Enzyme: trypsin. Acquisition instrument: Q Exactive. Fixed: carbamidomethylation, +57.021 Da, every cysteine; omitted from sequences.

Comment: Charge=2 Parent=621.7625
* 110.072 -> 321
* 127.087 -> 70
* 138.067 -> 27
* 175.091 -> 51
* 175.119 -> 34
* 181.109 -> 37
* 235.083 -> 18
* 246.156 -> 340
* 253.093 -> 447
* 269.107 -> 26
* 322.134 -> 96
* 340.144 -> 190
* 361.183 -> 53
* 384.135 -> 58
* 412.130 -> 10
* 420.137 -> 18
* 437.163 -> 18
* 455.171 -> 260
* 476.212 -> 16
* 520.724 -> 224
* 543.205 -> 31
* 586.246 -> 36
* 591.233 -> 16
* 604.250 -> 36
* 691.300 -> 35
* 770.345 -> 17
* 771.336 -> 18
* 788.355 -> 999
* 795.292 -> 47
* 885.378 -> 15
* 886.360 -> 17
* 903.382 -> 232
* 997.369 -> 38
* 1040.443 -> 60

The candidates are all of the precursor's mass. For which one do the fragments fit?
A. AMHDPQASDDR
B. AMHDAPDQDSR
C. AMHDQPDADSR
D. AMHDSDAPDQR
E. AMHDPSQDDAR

It is E, AMHDPSQDDAR. Ion types: b and y; matched: 9 for A, 8 for B, 8 for C, 8 for D and 13 for E.

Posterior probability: 0.99
Annotated peaks: 788.355 -> y7, 253.093 -> internal HD, 246.156 -> y2, 110.072 -> imm(H), 455.171 -> b4, 903.382 -> y8, 520.724 -> y9++, 340.144 -> b3, 322.134 -> b3-H2O, 1040.443 -> y9, 384.135 -> internal MHD, 361.183 -> y3, 175.091 -> a2, 997.369 -> b9, 586.246 -> y10++, 691.300 -> y6, 175.119 -> y1, 543.205 -> internal PSQDD, 269.107 -> internal MH, 437.163 -> b4-H2O, 886.360 -> y8-NH3, 770.345 -> y7-H2O, 476.212 -> y4, 885.378 -> y8-H2O